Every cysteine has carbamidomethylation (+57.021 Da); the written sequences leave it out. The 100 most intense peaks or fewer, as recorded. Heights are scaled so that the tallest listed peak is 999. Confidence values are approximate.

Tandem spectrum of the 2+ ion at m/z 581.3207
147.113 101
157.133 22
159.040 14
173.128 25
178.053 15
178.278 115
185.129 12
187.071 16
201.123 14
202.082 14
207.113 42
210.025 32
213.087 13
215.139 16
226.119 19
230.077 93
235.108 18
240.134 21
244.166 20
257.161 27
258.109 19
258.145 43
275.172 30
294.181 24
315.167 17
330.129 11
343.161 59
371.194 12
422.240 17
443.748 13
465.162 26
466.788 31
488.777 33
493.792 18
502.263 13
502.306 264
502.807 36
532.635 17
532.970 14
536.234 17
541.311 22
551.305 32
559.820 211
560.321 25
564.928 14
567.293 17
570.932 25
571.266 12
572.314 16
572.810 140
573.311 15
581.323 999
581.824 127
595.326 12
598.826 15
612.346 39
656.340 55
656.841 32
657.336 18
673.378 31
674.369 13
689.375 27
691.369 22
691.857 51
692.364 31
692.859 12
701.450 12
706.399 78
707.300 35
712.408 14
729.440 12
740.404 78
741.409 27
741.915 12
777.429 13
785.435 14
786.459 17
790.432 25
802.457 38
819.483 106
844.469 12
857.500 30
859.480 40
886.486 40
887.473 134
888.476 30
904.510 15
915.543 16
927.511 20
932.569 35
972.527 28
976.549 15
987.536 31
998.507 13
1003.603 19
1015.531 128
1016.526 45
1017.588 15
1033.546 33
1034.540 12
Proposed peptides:
1. [+43.0058]-DALLRQFQK (90%)
Chemical formula: C51H84N16O15; Mass error: -2.9 ppm; Matched intensity: 66%; Cleavages seen: 8 of 8; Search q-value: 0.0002; Measured neutral mass: 1160.627 Da
Peak annotations:
- y1, 147.113
- int. AL-CO, 157.133
- b1, 159.040
- int. AL, 185.129
- a2, 202.082
- b2, 230.077
- y2-H2O, 257.161
- y2-NH3, 258.145
- y2, 275.172
- a3, 315.167
- b3, 343.161
- y3, 422.240
- y7^2, 466.788
- y8-NH3^2, 493.792
- y8^2, 502.306
- y8^2 M+1, 502.807
- precursor-H2O^2, 572.314
- precursor-NH3^2, 572.810
- precursor-NH3^2 M+1, 573.311
- precursor^2, 581.323
- precursor^2 M+1, 581.824
- b5, 612.346
- y5-NH3, 689.375
- y5, 706.399
- a6, 712.408
- b6, 740.404
- b6 M+1, 741.409
- y6-NH3, 802.457
- y6, 819.483
- a7, 859.480
- b7, 887.473
- b7 M+1, 888.476
- y7-NH3, 915.543
- y7, 932.569
- a8, 987.536
- b8-NH3, 998.507
- y8, 1003.603
- b8, 1015.531
- b8 M+1, 1016.526

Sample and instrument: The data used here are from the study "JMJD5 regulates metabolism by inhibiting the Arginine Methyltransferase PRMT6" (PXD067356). Species listed for the study: Homo sapiens and Mus musculus. Recorded for this sample: genotype: JMJD5 wild type. Proteolytic enzyme: trypsin. Note that the data were acquired on Orbitrap Fusion Lumos with HCD fragmentation.